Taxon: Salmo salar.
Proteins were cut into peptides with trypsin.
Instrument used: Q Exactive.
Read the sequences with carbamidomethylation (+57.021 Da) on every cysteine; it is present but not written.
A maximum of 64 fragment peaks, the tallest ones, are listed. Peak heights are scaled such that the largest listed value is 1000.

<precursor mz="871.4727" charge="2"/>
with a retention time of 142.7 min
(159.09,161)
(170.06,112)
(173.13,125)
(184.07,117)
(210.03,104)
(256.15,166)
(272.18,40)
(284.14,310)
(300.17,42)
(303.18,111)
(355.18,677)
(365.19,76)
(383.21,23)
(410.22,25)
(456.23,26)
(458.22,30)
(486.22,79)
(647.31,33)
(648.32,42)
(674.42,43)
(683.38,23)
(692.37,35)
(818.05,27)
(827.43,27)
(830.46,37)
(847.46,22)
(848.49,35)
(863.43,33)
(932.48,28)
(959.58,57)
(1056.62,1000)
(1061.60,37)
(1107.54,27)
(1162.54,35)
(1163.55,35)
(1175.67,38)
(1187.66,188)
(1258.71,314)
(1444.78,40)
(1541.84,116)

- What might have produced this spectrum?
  {"TVPWAMPWVVSLSLR": "99%"}

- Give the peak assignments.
  159.09 [immonium W], 173.13 [a2], 256.15 [internal PW-CO], 284.14 [internal PW], 355.18 [internal PWA], 383.21 [internal VPW], 486.22 [internal PWAM], 674.42 [y6], 959.58 [y8], 1056.62 [y9], 1187.66 [y10], 1258.71 [y11], 1444.78 [y12], 1541.84 [y13]

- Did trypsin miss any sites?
  Missed sites: 0.